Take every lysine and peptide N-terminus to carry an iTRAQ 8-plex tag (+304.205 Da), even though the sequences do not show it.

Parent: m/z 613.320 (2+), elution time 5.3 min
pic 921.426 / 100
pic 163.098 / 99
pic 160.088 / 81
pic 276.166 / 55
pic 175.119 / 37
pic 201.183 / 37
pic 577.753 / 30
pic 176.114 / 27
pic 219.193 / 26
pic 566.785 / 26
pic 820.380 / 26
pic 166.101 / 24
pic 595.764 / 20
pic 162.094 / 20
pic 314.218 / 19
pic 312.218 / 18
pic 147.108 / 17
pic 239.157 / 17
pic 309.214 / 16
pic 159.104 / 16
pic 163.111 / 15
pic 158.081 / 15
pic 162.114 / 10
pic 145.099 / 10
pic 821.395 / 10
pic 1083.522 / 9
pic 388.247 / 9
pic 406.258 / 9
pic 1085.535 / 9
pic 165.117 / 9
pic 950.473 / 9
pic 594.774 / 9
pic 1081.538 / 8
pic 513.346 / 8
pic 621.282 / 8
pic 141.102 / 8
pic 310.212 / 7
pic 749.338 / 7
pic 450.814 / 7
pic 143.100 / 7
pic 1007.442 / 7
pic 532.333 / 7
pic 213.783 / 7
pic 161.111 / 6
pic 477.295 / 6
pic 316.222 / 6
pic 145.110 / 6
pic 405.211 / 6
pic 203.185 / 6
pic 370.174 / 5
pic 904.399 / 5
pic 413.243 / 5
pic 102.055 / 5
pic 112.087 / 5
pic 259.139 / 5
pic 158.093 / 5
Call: TAQSEETR
Confidence in the match: confident, 99%
Other candidates: n/a
Mods: only the fixed ones | Theoretical neutral mass: 1224.6253 Da | Backbone bonds with an ion: 6 of 7 | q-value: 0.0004
Assigned peaks:
pic 921.426 / 100 = n/a
pic 163.098 / 99 = n/a
pic 160.088 / 81 = n/a
pic 276.166 / 55 = y2
pic 175.119 / 37 = y1
pic 201.183 / 37 = n/a
pic 577.753 / 30 = n/a
pic 176.114 / 27 = n/a
pic 219.193 / 26 = n/a
pic 566.785 / 26 = n/a
pic 820.380 / 26 = y7
pic 166.101 / 24 = n/a
pic 595.764 / 20 = n/a
pic 162.094 / 20 = n/a
pic 314.218 / 19 = n/a
pic 312.218 / 18 = n/a
pic 147.108 / 17 = n/a
pic 239.157 / 17 = n/a
pic 309.214 / 16 = n/a
pic 159.104 / 16 = n/a
pic 163.111 / 15 = n/a
pic 158.081 / 15 = n/a
pic 162.114 / 10 = n/a
pic 145.099 / 10 = n/a
pic 821.395 / 10 = n/a
pic 1083.522 / 9 = n/a
pic 388.247 / 9 = n/a
pic 406.258 / 9 = b1
pic 1085.535 / 9 = n/a
pic 165.117 / 9 = n/a
pic 950.473 / 9 = b6
pic 594.774 / 9 = n/a
pic 1081.538 / 8 = n/a
pic 513.346 / 8 = n/a
pic 621.282 / 8 = y5
pic 141.102 / 8 = n/a
pic 310.212 / 7 = n/a
pic 749.338 / 7 = y6
pic 450.814 / 7 = n/a
pic 143.100 / 7 = n/a
pic 1007.442 / 7 = n/a
pic 532.333 / 7 = n/a
pic 213.783 / 7 = n/a
pic 161.111 / 6 = n/a
pic 477.295 / 6 = b2
pic 316.222 / 6 = n/a
pic 145.110 / 6 = n/a
pic 405.211 / 6 = y3
pic 203.185 / 6 = n/a
pic 370.174 / 5 = n/a
pic 904.399 / 5 = n/a
pic 413.243 / 5 = n/a
pic 102.055 / 5 = E immonium
pic 112.087 / 5 = R-NH3 immonium
pic 259.139 / 5 = y2-NH3
pic 158.093 / 5 = y1-NH3

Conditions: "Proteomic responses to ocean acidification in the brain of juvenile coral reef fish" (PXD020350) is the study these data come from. The material is from Acanthochromis polyacanthus. Sample details: material: whole brain; time: juvenile, 5 weeks old; extract: protein, tryptic peptides, SCX fractionated; mixed channels: control and elevated CO2 (short-term, long-term, inter-generational) for sensitive and tolerant parental phenotypes. The proteins were cleaved with trypsin. Instrument of acquisition: Q Exactive HF.